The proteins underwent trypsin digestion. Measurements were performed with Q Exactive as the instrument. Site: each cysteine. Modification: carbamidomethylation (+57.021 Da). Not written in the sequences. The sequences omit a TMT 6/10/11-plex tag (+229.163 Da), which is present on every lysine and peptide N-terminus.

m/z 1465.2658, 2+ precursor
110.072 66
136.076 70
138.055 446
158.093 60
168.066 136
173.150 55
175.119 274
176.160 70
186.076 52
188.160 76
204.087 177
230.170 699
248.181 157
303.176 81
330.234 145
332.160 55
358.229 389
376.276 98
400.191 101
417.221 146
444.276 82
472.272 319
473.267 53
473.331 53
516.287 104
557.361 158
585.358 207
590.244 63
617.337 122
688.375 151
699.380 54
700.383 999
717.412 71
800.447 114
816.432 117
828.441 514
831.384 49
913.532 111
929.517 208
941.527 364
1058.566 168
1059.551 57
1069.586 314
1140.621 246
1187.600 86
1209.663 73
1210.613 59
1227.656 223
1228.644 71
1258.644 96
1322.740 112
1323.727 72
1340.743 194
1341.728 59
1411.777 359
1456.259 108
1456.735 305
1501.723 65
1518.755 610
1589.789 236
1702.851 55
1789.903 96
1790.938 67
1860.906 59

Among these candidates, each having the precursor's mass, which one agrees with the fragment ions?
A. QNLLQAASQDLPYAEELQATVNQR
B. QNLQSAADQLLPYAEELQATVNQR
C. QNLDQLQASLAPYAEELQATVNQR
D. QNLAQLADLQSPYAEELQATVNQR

C.

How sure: near certain, 99%
Assignments: 175.12 [y1] | 303.18 [y2] | 417.22 [y3] | 516.29 [y4] | 617.34 [y5] | 688.38 [y6] | 816.43 [y7] | 929.52 [y8] | 1058.57 [y9] | 1187.60 [y10] | 1258.64 [y11] | 1518.76 [y13] | 1589.79 [y14] | 1789.90 [y16] | 358.23 [b1] | 472.27 [b2] | 585.36 [b3] | 700.38 [b4] | 828.44 [b5] | 941.53 [b6] | 1069.59 [b7] | 1140.62 [b8] | 1227.66 [b9] | 1340.74 [b10] | 1411.78 [b11] | 158.09 [y1-NH3] | 400.19 [y3-NH3] | 1501.72 [y13-NH3] | 1322.74 [b10-H2O] | 330.23 [a1] | 444.28 [a2] | 557.36 [a3] | 800.45 [a5] | 913.53 [a6] | 1456.26 [precursor-H2O^2] | 332.16 [int APY] | 590.24 [int PYAEE] | 136.08 [imm Y] | 230.17 [intact tag]